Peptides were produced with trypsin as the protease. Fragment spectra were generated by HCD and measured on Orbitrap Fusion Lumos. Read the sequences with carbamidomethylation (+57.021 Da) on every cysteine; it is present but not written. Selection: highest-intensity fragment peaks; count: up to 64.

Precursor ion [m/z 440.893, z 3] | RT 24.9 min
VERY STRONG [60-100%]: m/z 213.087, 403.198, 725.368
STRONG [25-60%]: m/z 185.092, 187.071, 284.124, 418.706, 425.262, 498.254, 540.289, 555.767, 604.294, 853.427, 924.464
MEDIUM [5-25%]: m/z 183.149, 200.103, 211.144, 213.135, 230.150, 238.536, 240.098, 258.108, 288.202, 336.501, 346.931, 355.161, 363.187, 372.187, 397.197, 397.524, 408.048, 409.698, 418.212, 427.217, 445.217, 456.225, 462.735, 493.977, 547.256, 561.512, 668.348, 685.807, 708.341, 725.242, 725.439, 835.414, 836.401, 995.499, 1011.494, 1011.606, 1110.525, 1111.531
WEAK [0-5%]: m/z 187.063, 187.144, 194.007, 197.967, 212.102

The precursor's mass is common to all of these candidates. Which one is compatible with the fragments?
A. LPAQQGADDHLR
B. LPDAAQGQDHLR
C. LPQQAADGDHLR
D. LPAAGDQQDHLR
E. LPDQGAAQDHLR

Selected: B, LPDAAQGQDHLR.

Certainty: very high, 99%
Annotated peaks:
a2: 183.149
int(PD-CO): 185.092
int(DA): 187.071
int(AQ): 200.103
b2: 211.144
int(PD): 213.087
y3^2: 213.135
int(DAA): 258.108
int(PDA): 284.124
y2: 288.202
int(PDAA): 355.161
y6^2: 363.187
y11^3: 403.198
y7-H2O^2: 418.212
y7-NH3^2: 418.706
y3: 425.262
y7^2: 427.217
y8^2: 462.735
y9^2: 498.254
y4: 540.289
y10-NH3^2: 547.256
y10^2: 555.767
y11^2: 604.294
y5: 668.348
y6-NH3: 708.341
y6: 725.368
y7-H2O: 835.414
y7-NH3: 836.401
y7: 853.427
y8: 924.464
y9: 995.499
y10: 1110.525
y10 M+1: 1111.531